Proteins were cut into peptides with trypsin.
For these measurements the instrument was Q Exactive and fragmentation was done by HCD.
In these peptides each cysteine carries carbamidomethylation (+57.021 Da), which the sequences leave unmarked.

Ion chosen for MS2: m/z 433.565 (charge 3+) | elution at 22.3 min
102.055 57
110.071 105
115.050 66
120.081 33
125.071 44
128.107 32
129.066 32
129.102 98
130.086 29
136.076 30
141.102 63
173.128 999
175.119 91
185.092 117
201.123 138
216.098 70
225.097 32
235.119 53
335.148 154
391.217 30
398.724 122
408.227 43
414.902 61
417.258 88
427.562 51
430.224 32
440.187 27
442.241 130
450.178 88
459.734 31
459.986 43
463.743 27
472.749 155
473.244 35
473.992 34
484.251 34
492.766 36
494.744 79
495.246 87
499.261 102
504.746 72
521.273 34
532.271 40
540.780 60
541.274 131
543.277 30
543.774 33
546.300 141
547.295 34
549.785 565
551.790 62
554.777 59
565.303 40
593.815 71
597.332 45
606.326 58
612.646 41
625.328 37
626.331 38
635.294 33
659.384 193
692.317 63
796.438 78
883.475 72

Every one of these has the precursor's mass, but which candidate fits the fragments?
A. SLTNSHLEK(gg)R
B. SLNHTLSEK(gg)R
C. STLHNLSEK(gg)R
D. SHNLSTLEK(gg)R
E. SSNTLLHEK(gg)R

Pick A, SLTNSHLEK(gg)R.

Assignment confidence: 99%
Peak identities: 173.128 a2, 549.785 y8^2, 659.384 y4, 546.300 y3, 201.123 b2, 541.274 y8-17^2, 442.241 y6^2, 398.724 y5^2, 110.071 immonium H, 499.261 y7^2, 175.119 y1, 417.258 y2, 796.438 y5, 883.475 y6, 216.098 internal TN, 540.780 y8-18^2, 606.326 y9^2, 102.055 immonium E, 427.562 parent-18^3, 225.097 internal SH, 440.187 internal TNSH